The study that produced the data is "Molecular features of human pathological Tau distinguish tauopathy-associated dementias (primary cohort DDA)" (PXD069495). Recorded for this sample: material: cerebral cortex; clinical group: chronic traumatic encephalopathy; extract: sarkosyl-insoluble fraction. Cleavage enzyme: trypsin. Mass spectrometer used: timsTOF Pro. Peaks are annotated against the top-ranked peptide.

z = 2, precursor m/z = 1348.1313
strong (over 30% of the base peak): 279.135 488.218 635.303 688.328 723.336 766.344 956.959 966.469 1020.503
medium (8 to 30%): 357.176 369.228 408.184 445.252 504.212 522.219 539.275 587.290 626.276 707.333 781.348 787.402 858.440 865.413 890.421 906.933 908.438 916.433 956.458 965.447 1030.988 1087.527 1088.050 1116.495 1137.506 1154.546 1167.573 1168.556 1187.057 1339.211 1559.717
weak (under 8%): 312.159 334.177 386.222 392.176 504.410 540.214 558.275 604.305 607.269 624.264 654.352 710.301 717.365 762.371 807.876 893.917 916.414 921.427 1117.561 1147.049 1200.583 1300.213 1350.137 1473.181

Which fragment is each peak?
279.135 is y_2, 766.344 is y_7, 723.336 is b_6, 1020.503 is b_9, 635.303 is y_6, 966.469 is y_9, 522.219 is y_5, 865.413 is y_8, 1167.573 is b_10, 357.176 is internal IGGE, 504.212 is y_5-H2O, 445.252 is internal TVMI, 1559.717 is b_13, 334.177 is internal YAV, 624.264 is b_5, 921.427 is b_8

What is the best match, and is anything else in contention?
FPSEYVPTVFDNYAVTVMIGGEPY, probability 99%

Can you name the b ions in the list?
b5, b6, b8, b9, b10 and b13.

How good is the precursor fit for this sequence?
Calculated m/z: 1348.1355; error: -3.1 ppm.

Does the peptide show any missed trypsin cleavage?
Zero missed sites.